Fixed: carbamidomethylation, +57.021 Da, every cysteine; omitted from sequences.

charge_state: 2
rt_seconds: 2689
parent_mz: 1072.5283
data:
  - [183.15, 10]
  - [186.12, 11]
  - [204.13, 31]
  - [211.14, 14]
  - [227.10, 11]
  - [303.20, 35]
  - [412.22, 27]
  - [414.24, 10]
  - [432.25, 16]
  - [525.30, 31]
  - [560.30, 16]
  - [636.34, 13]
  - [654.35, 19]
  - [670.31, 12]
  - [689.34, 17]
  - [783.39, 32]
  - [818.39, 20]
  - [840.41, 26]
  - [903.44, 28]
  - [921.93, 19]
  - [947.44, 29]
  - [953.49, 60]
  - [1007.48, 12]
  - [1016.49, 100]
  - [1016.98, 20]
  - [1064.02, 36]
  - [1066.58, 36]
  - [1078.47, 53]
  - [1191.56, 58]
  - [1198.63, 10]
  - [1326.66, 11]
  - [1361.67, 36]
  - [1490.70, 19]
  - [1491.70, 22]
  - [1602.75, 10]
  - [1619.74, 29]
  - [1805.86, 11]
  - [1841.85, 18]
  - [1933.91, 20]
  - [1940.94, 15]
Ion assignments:
  204.13 y2 +GK
  303.20 y3 +V
  432.25 y4 +E
  560.30 y5 +Q
  689.34 y6 +E
  818.39 y7 +E
  947.44 y8 +E
  1078.47 y9 +M
  1191.56 y10 +I
  1361.67 y12 +GI
  1490.70 y13 +E
  1619.74 y14 +E
  1933.91 y17 +EGK
  211.14 b2 +IP
  525.30 b5 +EGK
  654.35 b6 +E
  783.39 b7 +E
  840.41 b8 +G
  953.49 b9 +I
  1066.58 b10 +I
  1326.66 b12 +ME
  1841.85 b16
  186.12 y2-18
  414.24 y4-18
  636.34 b6-18
  183.15 a2
  1064.02 prec-17^2
  227.10 int. PE
  412.22 int. PEGK
  670.31 int. PEGKEE
  1491.70 y13 13C
Plausible peptides:
1) IPEGKEEGIIMEEEQEVGK, 0.99
Elemental formula: C91H150N22O35S; Theoretical neutral mass: 2143.0355 Da; Error: +3.1 ppm; Bond coverage: 14 of 18; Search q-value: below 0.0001; Protein: Isoleucine--tRNA ligase, cytoplasmic (SMACR_07812, A0A8S8ZH26); Location: 1051-1069; Taxon: Sordaria macrospora; Observed mass: 2143.042 Da

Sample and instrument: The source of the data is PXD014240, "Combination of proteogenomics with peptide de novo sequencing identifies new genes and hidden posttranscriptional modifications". Taxon: Sordaria macrospora. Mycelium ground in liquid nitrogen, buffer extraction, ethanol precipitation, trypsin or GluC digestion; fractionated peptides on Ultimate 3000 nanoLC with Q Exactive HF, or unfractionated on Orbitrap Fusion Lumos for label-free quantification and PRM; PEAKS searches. Recorded for this sample: strain: R19027 (wild type); genotype: wild type; genome: PRJNA391581; material: mycelium; time: 7 days; medium: BMM liquid medium; method: trypsin digestion, pH 8. Protein cleavage by trypsin.